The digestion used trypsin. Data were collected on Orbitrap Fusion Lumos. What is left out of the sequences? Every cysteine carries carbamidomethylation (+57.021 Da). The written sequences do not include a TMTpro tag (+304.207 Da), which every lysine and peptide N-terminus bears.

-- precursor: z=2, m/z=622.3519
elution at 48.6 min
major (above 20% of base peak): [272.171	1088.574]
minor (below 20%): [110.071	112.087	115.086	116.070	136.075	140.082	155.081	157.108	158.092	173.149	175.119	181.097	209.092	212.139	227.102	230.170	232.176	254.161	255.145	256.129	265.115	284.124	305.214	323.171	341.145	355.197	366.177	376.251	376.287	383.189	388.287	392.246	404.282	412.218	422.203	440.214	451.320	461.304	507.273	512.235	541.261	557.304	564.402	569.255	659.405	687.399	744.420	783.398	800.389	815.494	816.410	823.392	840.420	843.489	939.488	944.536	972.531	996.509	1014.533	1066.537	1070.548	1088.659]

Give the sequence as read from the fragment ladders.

Precursor (2+) at m/z 622.3519: neutral mass 1242.689 Da.

y series | from C-terminus | start H2O + H+ (19.018):
y1 175.119: +156.101 = R
y2 272.171: +97.052 = P
y? 557.304: +285.133 = possibly E + R, or V + W (order not shown)
y? 783.398: +226.094 = possibly E + P (order not shown)
y? 840.420: +57.022 = G
What is left from the last y ion to MH+: 403.28 = V with the terminal +304.21

b series, reading in from the N-terminus, initial value a proton (1.007):
b1 404.282: +403.275 = V with the terminal +304.21
b2 461.304: +57.022 = G
b4 687.399: +226.095 = possibly E + P (order not shown)
b5 744.420: +57.021 = G
b6 843.489: +99.069 = V
b7 972.531: +129.042 = E
From the final b ion to the full peptide (MH+, water subtracted): 253.15 = possibly P + R (order not shown)

From these steps alone: VG[226.095 Da]GVEPR.

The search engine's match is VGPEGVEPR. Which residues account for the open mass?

226.095 Da is PE, whose residues add up to 226.095.
Total: 1242.689 Da calculated, 1242.689 Da from the precursor.

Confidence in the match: 0.99
Annotation: 112.087 (imm R-NH3), 155.081 (internal GP), 157.108 (y1-H2O), 158.092 (y1-NH3), 175.119 (y1), 209.092 (internal PE-H2O), 227.102 (internal PE), 254.161 (y2-H2O), 255.145 (y2-NH3), 272.171 (y2), 284.124 (internal GPE), 305.214 (tag ion), 341.145 (internal GPEG), 376.287 (a1), 383.189 (internal PEGV), 404.282 (b1), 461.304 (b2), 512.235 (internal PEGVE), 557.304 (y5), 659.405 (a4), 687.399 (b4), 744.420 (b5), 783.398 (y7), 815.494 (a6), 823.392 (y8-NH3), 840.420 (y8), 843.489 (b6), 944.536 (a7), 972.531 (b7)